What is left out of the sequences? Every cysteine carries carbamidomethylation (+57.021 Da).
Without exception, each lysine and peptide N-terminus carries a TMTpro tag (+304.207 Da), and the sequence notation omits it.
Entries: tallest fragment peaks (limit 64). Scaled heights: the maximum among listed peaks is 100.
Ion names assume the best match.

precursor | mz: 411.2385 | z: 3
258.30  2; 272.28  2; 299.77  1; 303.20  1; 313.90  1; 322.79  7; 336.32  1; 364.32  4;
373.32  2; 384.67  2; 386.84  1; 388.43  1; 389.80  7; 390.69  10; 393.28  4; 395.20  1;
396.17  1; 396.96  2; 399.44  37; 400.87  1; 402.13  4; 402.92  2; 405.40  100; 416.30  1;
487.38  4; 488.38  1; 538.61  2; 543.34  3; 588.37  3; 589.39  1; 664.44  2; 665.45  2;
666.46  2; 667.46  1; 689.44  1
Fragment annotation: 487.38 is y5 | 588.37 is y6 | 543.34 is b2 | 272.28 is b2 2+ | 322.79 is b3 2+ | 364.32 is b4-H2O 2+ | 405.40 is precursor-H2O 3+ | 488.38 is y5 iso1 | 589.39 is y6 iso1
Shortlist:
1. THTTALAGR - 0.90
Formula: C46[13C]7H91N15[15N]2O16
Precursor error: -5.6 ppm
Matched intensity: 57%
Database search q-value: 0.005
Protein: Serine/arginine repetitive matrix protein 2 (SRRM2, Q9UQ35)
Organism: Homo sapiens
Precursor neutral mass: 1230.694 Da
Order taken from the database: T1-H2, A5-R9

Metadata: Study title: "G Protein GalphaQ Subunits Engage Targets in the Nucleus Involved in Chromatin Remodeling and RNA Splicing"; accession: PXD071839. The sample analysed here came from Homo sapiens. Sample conditions: strain: HEK293A; material: cells; extract: streptavidin pulldown of biotinylated proteins; multiplexed conditions: Galphaq(Q209L)-TurboID, Galphaq(wild type)-TurboID, TurboID-CaaX control. The sample was digested using trypsin. Instrument = Orbitrap Fusion; fragmentation = CID. Fragment m/z values are accurate only to about 0.5.